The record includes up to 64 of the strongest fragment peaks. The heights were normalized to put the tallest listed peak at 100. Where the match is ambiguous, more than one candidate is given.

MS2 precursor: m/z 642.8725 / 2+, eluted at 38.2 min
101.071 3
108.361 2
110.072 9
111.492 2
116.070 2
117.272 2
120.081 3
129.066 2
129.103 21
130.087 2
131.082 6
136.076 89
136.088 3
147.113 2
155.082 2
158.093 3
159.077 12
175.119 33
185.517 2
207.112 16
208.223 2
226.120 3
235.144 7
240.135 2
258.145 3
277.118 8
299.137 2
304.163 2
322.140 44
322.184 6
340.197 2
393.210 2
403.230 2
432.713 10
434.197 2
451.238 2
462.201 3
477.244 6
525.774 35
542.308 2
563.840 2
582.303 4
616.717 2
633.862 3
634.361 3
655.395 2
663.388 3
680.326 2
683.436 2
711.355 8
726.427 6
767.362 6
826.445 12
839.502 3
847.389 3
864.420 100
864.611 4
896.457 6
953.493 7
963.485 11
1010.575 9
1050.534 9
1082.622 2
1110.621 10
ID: SAVGNLALRVER [99%]
Formula: C54H97N19O17
Theoretical neutral mass: 1283.7310 Da
Precursor error: -0.4 ppm
Matched intensity: 17%
Cleavages seen: 5 of 11
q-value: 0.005
Protein: Olfactomedin-like protein 1 (OLFML1, Q6UWY5)
Organism: Homo sapiens
Observed mass: 1283.730 Da
Order not fixed by the main ion series: S1-A2, G4-R9
Identified fragments: y1 (175.119) | y2 (304.163) | y3 (403.230) | y10++ (563.840) | b2 (159.077) | b3 (258.145) | b11 (1110.621) | y1-NH3 (158.093) | y4-NH3 (542.308) | y5-NH3 (655.395) | y7-NH3 (839.502) | y9-NH3 (1010.575) | b3-H2O (240.135) | a2 (131.082) | precursor-H2O++ (633.862) | precursor-NH3++ (634.361)

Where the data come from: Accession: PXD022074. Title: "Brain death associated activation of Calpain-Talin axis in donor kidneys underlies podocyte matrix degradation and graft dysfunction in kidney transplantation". Sample source (organism): Homo sapiens. Experimental condition: run type: fraction series; material: kidney cortex biopsy, pooled; fraction: gel slice 14. Digestion protease: trypsin. Analysis was carried out on Q Exactive HF.